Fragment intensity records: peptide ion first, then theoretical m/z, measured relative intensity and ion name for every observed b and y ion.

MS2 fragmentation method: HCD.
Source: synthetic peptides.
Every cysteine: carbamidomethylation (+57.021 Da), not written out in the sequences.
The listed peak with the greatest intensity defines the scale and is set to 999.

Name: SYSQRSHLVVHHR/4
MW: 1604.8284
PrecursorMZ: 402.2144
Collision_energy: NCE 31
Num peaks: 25
156.593 65 y(2)(2+)
175.119 456 y(1)
225.122 304 y(3)(2+)
251.103 130 b(2)
274.656 174 y(4)(2+)
312.178 434 y(2)
324.190 130 y(5)(2+)
380.732 174 y(6)(2+)
380.888 22 y(9)(3+)
423.574 87 y(10)(3+)
423.696 65 b(7)(2+)
449.237 760 y(3)
452.585 956 y(11)(3+)
480.238 109 b(8)(2+)
492.778 43 y(8)(2+)
506.939 195 y(12)(3+)
529.773 43 b(9)(2+)
548.305 999 y(4)
570.828 22 y(9)(2+)
634.858 43 y(10)(2+)
647.374 782 y(5)
678.374 109 y(11)(2+)
760.458 174 y(6)
846.385 43 b(7)
1157.606 22 b(10)

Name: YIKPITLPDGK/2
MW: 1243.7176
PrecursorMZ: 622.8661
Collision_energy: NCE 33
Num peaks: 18
147.113 40 y(1)
204.134 310 y(2)
277.155 110 b(2)
319.161 40 y(3)
405.250 20 b(3)
416.214 649 y(4)
420.745 90 y(8)(2+)
484.792 380 y(9)(2+)
502.302 10 b(4)
529.298 90 y(5)
615.386 10 b(5)
630.346 160 y(6)
716.434 10 b(6)
743.430 70 y(7)
829.518 40 b(7)
840.483 999 y(8)
968.578 190 y(9)
1041.598 20 b(9)

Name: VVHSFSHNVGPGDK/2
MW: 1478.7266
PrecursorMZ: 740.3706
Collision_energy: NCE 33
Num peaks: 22
147.113 160 y(1)
199.144 70 b(2)
262.140 120 y(2)
336.203 470 b(3)
416.214 360 y(4)
423.235 80 b(4)
454.722 60 b(8)(2+)
473.235 629 y(5)
572.304 160 y(6)
572.773 100 y(11)(2+)
641.302 999 y(12)(2+)
657.336 60 b(6)
686.347 210 y(7)
690.836 130 y(13)(2+)
823.406 120 y(8)
908.437 180 b(8)
910.438 220 y(9)
1007.506 90 b(9)
1057.506 300 y(10)
1064.527 90 b(10)
1144.538 639 y(11)
1281.597 150 y(12)

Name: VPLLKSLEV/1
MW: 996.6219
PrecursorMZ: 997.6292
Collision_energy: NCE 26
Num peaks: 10
197.128 40 b(2)
310.213 120 b(3)
423.297 340 b(4)
551.392 529 b(5)
575.340 260 y(5)
638.424 320 b(6)
688.424 170 y(6)
751.508 519 b(7)
880.550 999 b(8)
898.561 150 y(8)

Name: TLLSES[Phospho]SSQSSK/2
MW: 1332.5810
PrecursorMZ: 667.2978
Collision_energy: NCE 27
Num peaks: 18
147.113 70 y(1)
215.139 999 b(2)
234.145 60 y(2)
312.153 30 y(6)(2+)
321.177 120 y(3)
328.223 180 b(3)
415.255 50 b(4)
449.235 30 y(4)
460.174 30 y(8)(2+)
503.690 50 y(9)(2+)
536.267 70 y(5)
560.232 519 y(10)(2+)
616.774 40 y(11)(2+)
623.299 150 y(6)
790.298 180 y(7)
919.340 90 y(8)
1006.372 809 y(9)
1119.457 599 y(10)

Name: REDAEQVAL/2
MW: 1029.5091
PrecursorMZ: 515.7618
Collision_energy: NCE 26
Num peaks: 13
132.102 170 y(1)
203.139 380 y(2)
301.132 50 b(5)(2+)
302.207 30 y(3)
365.162 370 b(6)(2+)
401.178 10 b(3)
414.696 360 b(7)(2+)
450.215 80 b(8)(2+)
472.215 50 b(4)
601.258 170 b(5)
729.316 999 b(6)
828.385 749 b(7)
899.422 270 b(8)

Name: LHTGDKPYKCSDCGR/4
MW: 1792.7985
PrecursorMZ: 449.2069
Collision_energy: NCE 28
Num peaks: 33
175.119 20 y(1)
196.589 20 y(3)(2+)
232.140 70 y(2)
251.150 579 b(2)
326.674 20 b(6)(2+)
352.198 60 b(3)
375.201 20 b(7)(2+)
377.634 50 y(6)(2+)
381.495 569 y(9)(3+)
392.171 310 y(3)
400.866 20 b(10)(3+)
409.219 10 b(4)
424.194 80 y(10)(3+)
429.877 20 b(11)(3+)
441.681 140 y(7)(2+)
468.219 40 b(12)(3+)
481.543 120 y(12)(3+)
507.198 90 y(4)
515.226 999 y(13)(3+)
523.213 170 y(8)(2+)
524.246 130 b(5)
560.912 440 y(14)(3+)
571.740 739 y(9)(2+)
594.230 130 y(5)
635.787 50 y(10)(2+)
644.311 10 b(11)(2+)
652.341 70 b(6)
693.300 40 y(11)(2+)
721.811 80 y(12)(2+)
754.261 170 y(6)
772.335 40 y(13)(2+)
882.356 40 y(7)
1045.419 10 y(8)

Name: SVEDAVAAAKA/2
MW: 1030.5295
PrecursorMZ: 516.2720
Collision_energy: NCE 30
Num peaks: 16
187.108 599 b(2)
218.150 140 y(2)
289.187 110 y(3)
316.150 50 b(3)
360.224 150 y(4)
423.222 10 y(9)(2+)
431.177 40 b(4)
431.261 340 y(5)
472.756 10 y(10)(2+)
502.214 50 b(5)
530.330 160 y(6)
601.283 10 b(6)
601.367 130 y(7)
672.320 20 b(7)
716.394 310 y(8)
845.436 999 y(9)

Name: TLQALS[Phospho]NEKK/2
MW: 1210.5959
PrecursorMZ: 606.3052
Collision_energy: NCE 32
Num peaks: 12
147.113 480 y(1)
215.139 999 b(2)
275.208 340 y(2)
343.198 549 b(3)
414.235 340 b(4)
499.239 50 y(8)(2+)
518.293 260 y(4)
555.781 90 y(9)(2+)
685.292 260 y(5)
798.376 90 y(6)
869.413 519 y(7)
997.471 80 y(8)

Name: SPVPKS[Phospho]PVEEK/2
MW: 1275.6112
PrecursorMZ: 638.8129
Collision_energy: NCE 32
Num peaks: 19
147.113 180 y(1)
185.092 679 b(2)
276.155 220 y(2)
284.160 450 b(3)
381.213 30 b(4)
387.183 150 b(7)(2+)
405.198 140 y(3)
497.236 629 y(8)(2+)
504.266 10 y(4)
509.308 50 b(5)
546.770 130 y(9)(2+)
595.297 70 y(10)(2+)
601.319 549 y(5)
768.318 100 y(6)
872.428 30 b(8)
993.465 999 y(8)
1001.470 50 b(9)
1092.534 80 y(9)
1130.513 30 b(10)

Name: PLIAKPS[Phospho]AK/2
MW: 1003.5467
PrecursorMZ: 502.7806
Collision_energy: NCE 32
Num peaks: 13
147.113 110 y(1)
211.144 999 b(2)
218.150 40 y(2)
324.228 220 b(3)
385.148 10 y(3)
395.265 100 b(4)
397.712 20 y(7)(2+)
482.201 180 y(4)
523.360 50 b(5)
610.296 70 y(5)
681.333 270 y(6)
794.417 460 y(7)
907.501 130 y(8)

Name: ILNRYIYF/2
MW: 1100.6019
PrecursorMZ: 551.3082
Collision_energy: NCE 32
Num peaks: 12
166.086 423 y(1)
227.175 76 b(2)
249.163 76 b(4)(2+)
329.150 402 y(2)
330.695 43 b(5)(2+)
497.319 163 b(4)
660.383 576 b(5)
761.398 54 y(5)
773.467 999 b(6)
875.441 673 y(6)
936.530 391 b(7)
988.525 358 y(7)